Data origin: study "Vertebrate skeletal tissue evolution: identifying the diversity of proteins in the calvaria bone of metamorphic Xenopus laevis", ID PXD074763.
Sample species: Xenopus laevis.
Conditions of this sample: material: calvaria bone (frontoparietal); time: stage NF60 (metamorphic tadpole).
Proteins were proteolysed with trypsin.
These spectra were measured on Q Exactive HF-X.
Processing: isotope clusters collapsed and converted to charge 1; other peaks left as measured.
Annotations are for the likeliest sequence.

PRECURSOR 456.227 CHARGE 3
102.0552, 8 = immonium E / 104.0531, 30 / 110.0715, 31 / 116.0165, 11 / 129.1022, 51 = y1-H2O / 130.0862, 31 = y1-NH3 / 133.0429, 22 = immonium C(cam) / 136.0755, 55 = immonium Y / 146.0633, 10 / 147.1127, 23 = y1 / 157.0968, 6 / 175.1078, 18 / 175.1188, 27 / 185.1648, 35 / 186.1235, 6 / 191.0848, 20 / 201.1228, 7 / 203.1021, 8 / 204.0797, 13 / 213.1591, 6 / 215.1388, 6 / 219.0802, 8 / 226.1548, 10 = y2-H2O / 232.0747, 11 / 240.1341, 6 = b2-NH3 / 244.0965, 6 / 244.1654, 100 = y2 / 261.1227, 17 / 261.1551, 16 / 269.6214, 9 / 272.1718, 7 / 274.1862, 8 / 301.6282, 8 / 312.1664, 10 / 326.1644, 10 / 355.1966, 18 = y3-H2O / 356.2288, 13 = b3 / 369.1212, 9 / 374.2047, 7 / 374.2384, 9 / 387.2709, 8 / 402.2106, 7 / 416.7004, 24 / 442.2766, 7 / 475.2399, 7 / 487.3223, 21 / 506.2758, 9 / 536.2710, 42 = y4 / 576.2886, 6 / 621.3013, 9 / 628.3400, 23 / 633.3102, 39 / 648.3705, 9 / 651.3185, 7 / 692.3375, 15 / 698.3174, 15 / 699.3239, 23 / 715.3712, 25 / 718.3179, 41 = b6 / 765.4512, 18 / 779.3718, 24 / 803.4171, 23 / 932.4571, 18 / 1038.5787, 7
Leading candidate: KQVSC(cam)DIYEPK - secure
Mods: carbamidomethylation on C5
Formula: C59H95N15O20S
Monoisotopic mass: 1365.6599 Da
Peptide ends: one end was not made by the enzyme
Order not shown by the fragments: K1-V3, S4-D6, Y8-E9